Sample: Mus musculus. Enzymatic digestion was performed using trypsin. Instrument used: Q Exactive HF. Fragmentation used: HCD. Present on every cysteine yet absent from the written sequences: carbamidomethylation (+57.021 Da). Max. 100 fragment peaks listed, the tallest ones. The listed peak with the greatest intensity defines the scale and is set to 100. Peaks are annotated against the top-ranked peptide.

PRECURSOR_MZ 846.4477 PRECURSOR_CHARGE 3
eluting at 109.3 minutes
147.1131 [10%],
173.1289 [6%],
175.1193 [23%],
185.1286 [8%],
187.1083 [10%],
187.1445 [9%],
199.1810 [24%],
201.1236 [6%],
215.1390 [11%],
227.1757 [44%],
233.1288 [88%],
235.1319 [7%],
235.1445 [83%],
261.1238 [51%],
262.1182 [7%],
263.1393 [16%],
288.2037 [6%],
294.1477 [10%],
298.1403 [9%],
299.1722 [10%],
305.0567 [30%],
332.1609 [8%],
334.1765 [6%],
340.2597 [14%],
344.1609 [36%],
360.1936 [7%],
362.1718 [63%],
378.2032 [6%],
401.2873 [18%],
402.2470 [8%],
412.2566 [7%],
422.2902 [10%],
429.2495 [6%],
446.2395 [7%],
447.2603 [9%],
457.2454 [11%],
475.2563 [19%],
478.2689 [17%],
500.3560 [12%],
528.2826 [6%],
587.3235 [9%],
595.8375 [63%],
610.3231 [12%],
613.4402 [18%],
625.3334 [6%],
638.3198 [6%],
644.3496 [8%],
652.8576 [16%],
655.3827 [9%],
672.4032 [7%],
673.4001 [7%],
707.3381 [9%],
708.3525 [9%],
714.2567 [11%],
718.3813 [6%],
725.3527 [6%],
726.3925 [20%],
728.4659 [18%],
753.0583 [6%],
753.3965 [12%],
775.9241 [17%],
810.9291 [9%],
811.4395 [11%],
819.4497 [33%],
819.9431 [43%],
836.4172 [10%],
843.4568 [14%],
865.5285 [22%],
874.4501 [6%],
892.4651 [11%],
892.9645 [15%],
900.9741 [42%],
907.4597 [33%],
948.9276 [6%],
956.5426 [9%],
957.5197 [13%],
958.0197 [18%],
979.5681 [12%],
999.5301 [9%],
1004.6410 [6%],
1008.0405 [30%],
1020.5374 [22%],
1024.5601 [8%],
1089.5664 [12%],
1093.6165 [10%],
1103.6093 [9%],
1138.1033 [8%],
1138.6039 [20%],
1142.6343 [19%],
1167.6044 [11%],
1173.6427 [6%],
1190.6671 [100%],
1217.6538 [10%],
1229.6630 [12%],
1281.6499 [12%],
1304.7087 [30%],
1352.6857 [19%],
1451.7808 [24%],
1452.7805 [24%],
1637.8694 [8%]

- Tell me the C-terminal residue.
  R (arginine).

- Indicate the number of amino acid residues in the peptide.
  The peptide has 21 residues.

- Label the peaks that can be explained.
  175.12 (y1) | 187.11 (internal-SV) | 187.14 (internal-TL-CO) | 199.18 (internal-LI-CO) | 215.14 (internal-TL) | 227.18 (internal-LI) | 233.13 (internal-PY-CO) | 235.14 (a2) | 261.12 (internal-PY) | 262.12 (internal-FN) | 263.14 (b2) | 288.20 (y2) | 334.18 (internal-SVF) | 344.16 (internal-PYT-H2O) | 360.19 (b3) | 362.17 (internal-PYT) | 378.20 (internal-YTL) | 401.29 (y3) | 475.26 (internal-PYTL) | 500.36 (y4) | 587.32 (y10-NH3(2+)) | 595.84 (y10(2+)) | 613.44 (y5) | 638.32 (internal-PYTLY) | 644.35 (y11-NH3(2+)) | 652.86 (y11(2+)) | 725.35 (internal-PYTLYS) | 726.39 (y12(2+)) | 728.47 (y6) | 775.92 (y13(2+)) | 810.93 (y14-NH3(2+)) | 819.45 (y14(2+)) | 865.53 (y7) | 892.47 (y15-NH3(2+)) | 892.96 (y15-NH3(2+) M+1) | 900.97 (y15(2+)) | 957.52 (y16(2+)) | 958.02 (y16(2+) M+1) | 979.57 (y8) | 999.53 (y17-NH3(2+)) | 1008.04 (y17(2+)) | 1089.57 (y18(2+)) | 1093.62 (y9) | 1138.10 (y19(2+)) | 1138.60 (y19(2+) M+1) | 1173.64 (y10-NH3) | 1190.67 (y10) | 1304.71 (y11) | 1451.78 (y12) | 1452.78 (y12 M+1) | 1637.87 (y14)

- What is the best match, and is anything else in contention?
  YVPYTLYSVFNPNNHDLVLIR (0.99)

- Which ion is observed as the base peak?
  The ion y10 accounts for m/z 1190.6671: the last 10 residues (PNNHDLVLIR), charge 1+.

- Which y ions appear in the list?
  y1, y2, y3, y4, y5, y6, y7, y8, y9, y10, y11, y12, y13, y14, y15, y16, y17, y18 and y19.

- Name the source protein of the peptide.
  Hepatocyte growth factor activator serine protease (Hgfac, Q9R098), residues 480 to 500.

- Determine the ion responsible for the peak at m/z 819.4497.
  What appears at m/z 819.4497 is y14(2+), namely the last 14 residues (SVFNPNNHDLVLIR), charge 2+.